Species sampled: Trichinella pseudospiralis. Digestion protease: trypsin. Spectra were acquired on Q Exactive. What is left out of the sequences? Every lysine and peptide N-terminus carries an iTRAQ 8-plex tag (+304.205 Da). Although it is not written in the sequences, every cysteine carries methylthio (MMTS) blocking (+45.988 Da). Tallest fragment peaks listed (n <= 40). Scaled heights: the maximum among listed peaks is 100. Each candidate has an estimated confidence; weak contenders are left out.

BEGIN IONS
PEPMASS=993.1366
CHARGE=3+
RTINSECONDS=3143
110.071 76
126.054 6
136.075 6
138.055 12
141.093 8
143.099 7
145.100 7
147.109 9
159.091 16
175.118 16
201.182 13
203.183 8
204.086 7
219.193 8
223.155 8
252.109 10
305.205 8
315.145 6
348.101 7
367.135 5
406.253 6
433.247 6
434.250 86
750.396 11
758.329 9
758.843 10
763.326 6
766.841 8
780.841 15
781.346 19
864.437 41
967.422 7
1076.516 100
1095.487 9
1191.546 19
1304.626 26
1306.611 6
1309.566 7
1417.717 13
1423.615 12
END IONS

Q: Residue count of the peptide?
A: It has 22 residues.

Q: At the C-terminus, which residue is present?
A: Arginine, i.e. R.

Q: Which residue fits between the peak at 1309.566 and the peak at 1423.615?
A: They sit 114.049 apart, and that matches asparagine (N) (residue mass 114.043).

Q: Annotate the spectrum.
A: 110.071 is H immonium, 136.075 is Y immonium, 159.091 is W immonium, 175.118 is y1, 252.109 is int(NH), 315.145 is int(WQ), 348.101 is int(PCT), 367.135 is int(DNH), 406.253 is a1, 434.250 is b1, 750.396 is y6, 780.841 is b10 2+, 781.346 is b4, 864.437 is y7, 967.422 is b5, 1076.516 is y9, 1095.487 is b6, 1191.546 is y10, 1304.626 is y11, 1309.566 is b8, 1417.717 is y12, 1423.615 is b9

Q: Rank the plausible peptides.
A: EPCTWQVDNHIIDPDNPMAYLR
Assignment confidence: confident, 99%
Runners-up: n/a

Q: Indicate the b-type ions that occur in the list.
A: b1, b4, b5, b6, b8, b9 and b10.